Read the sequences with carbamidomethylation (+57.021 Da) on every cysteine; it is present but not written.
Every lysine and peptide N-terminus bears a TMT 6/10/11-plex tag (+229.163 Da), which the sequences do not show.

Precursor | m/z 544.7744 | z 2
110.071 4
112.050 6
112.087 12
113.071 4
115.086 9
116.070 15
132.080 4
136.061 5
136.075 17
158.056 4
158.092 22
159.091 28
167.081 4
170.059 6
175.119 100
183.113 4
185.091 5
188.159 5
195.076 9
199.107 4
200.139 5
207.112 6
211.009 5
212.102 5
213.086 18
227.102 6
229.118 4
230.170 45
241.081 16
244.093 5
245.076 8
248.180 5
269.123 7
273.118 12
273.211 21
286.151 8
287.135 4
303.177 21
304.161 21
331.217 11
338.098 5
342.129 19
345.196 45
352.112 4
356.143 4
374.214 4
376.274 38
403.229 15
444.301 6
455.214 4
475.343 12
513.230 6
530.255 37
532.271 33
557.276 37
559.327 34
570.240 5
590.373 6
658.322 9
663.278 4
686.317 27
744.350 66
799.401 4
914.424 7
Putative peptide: DPDELDR
Probability correct: 0.98
Chemical formula: C42[13C]4H74N11[15N]O18 | Mass error: -0.6 ppm | Bond coverage: 5 of 6 | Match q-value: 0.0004 | Protein: Integrin beta-4 (ITGB4, P16144) | Neutral mass: 1087.534 Da | Stretches of unproven order: P2-D3
Assignments:
- y1, 175.119
- y3, 403.229
- y4, 532.271
- y6, 744.350
- b1, 345.196
- b3, 557.276
- b4, 686.317
- b5, 799.401
- b6, 914.424
- y1-NH3, 158.092
- y2-NH3, 273.118
- a4, 658.322
- internal-PDE, 342.129
- internal-PDEL, 455.214
- internal-PDELD, 570.240
- immonium R-NH3, 112.087
- cleaved tag, 230.170

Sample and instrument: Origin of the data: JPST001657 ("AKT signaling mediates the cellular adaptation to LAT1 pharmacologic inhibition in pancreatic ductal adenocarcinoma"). In terms of species, the sample is from Homo sapiens. Experimental condition: strain: MIA PaCa-2; material: cells. The digest was prepared with trypsin. MS used: Q Exactive.